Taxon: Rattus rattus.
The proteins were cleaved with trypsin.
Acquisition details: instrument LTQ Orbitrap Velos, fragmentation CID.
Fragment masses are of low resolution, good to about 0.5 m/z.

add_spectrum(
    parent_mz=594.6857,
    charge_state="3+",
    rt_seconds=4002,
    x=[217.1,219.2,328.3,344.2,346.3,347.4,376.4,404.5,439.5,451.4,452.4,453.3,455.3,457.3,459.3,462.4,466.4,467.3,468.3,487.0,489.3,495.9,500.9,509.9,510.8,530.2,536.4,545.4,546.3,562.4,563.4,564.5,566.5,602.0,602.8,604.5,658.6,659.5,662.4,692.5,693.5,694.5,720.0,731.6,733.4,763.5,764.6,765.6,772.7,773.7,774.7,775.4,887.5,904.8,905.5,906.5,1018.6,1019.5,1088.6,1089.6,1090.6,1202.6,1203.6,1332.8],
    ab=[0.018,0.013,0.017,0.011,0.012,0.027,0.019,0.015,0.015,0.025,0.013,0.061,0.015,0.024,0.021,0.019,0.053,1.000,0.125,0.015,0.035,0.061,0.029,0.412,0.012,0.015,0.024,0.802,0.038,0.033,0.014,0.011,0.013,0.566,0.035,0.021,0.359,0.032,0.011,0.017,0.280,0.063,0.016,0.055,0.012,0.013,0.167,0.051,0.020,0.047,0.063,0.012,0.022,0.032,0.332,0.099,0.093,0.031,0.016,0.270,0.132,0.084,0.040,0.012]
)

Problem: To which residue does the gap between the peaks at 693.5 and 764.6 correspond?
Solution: The gap comes to 71.1. The residue that fits is alanine (A), residue mass 71.0.

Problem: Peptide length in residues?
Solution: The peptide has 10 residues.

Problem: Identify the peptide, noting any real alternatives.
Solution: (+304.21)-TEMVRPALEK(+304.21) [fairly high, 95%]

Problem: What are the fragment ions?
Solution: 347.4 -> y3^2+ | 451.4 -> y1 | 536.4 -> b7-H2O^2+ | 545.4 -> b7^2+ | 562.4 -> y2-H2O | 563.4 -> y2-H2O iso1 | 602.0 -> b8^2+ | 693.5 -> y3 | 694.5 -> y3 iso1 | 764.6 -> y4 | 1018.6 -> b6 | 1019.5 -> b6 iso1 | 1089.6 -> b7 | 1090.6 -> b7 iso1 | 1202.6 -> b8 | 1203.6 -> b8 iso1

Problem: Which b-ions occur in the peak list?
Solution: b6, b7 and b8.

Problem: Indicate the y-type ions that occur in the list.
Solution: y1, y3 and y4.